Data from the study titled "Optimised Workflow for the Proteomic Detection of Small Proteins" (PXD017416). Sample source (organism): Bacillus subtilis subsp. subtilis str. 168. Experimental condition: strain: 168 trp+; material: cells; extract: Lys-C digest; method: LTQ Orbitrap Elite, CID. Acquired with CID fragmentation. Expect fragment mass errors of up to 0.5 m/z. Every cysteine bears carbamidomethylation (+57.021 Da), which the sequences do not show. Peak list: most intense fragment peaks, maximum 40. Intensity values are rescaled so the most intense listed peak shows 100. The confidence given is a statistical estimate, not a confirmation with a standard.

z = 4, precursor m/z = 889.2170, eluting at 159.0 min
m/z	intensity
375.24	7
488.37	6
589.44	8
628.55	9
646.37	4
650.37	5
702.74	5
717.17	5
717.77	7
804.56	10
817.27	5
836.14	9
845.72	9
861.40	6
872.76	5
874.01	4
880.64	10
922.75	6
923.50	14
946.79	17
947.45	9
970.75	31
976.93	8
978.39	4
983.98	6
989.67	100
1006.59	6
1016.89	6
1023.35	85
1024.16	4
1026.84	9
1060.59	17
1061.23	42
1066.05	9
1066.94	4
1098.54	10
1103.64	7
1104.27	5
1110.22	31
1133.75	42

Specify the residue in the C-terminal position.
Residue: lysine (K).

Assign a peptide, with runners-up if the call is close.
1) [Carbamyl]-IAFITGAAQGIGEAVARTLASQGAHIAAVDYNPEK, probability 85%

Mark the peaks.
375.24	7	b3+
488.37	6	b4+
589.44	8	b5+
628.55	9	b6-H2O+
646.37	4	b6+
650.37	5	y5+
702.74	5	unassigned
717.17	5	unassigned
717.77	7	unassigned
804.56	10	y23+++
817.27	5	unassigned
836.14	9	unassigned
845.72	9	unassigned
861.40	6	y25+++
872.76	5	unassigned
874.01	4	unassigned
880.64	10	unassigned
922.75	6	unassigned
923.50	14	unassigned
946.79	17	y28+++
947.45	9	unassigned
970.75	31	unassigned
976.93	8	unassigned
978.39	4	b20++
983.98	6	unassigned
989.67	100	y30+++ or y9-NH3+
1006.59	6	y9+
1016.89	6	unassigned
1023.35	85	b31+++ or y31+++
1024.16	4	unassigned
1026.84	9	unassigned
1060.59	17	unassigned
1061.23	42	unassigned
1066.05	9	unassigned
1066.94	4	unassigned
1098.54	10	unassigned
1103.64	7	unassigned
1104.27	5	unassigned
1110.22	31	unassigned
1133.75	42	y34+++

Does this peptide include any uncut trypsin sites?
Yes, 1; the enzyme did not cut after R17.

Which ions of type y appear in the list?
y5, y9, y23, y25, y28 and y34.